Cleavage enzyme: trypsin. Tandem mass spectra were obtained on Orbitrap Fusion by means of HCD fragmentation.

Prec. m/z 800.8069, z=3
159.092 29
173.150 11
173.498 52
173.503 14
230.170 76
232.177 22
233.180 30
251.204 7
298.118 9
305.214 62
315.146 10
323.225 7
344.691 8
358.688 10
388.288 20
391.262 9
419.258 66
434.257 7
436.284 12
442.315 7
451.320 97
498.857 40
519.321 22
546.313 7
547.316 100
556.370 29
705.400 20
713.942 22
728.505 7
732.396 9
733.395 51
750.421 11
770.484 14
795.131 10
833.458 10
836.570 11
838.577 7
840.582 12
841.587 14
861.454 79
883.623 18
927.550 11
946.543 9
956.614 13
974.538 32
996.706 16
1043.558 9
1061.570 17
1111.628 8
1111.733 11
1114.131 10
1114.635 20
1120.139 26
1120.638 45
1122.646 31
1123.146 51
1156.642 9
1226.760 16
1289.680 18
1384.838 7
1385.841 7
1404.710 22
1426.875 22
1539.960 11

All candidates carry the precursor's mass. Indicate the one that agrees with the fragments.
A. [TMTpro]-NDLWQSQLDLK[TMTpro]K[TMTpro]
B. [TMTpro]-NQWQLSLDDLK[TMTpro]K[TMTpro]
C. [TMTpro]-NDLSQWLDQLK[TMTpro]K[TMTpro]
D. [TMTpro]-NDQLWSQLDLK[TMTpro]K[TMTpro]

Option B: [TMTpro]-NQWQLSLDDLK[TMTpro]K[TMTpro]. Match counts for b and y ions: 11 for A, 21 for B, 7 for C and 10 for D.

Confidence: 99%
Peak assignments: {"159.092": "imm W", "305.214": "tag ion", "315.146": "int(QW)", "391.262": "a(1)", "419.258": "b(1)", "442.315": "y(2)++", "451.320": "y(1)", "498.857": "y(3)++", "519.321": "a(2)", "547.316": "b(2)", "556.370": "y(4)++", "705.400": "a(3)", "713.942": "y(7)++", "733.395": "b(3)", "770.484": "y(8)++", "795.131": "precursor-NH3+++", "833.458": "a(4)", "861.454": "b(4)", "883.623": "y(2)", "927.550": "y(10)++", "946.543": "a(5)", "974.538": "b(5)", "996.706": "y(3)", "1043.558": "b(6)-H2O", "1061.570": "b(6)", "1111.733": "y(4)", "1156.642": "b(7)-H2O", "1226.760": "y(5)", "1289.680": "b(8)", "1404.710": "b(9)", "1426.875": "y(7)", "1539.960": "y(8)"}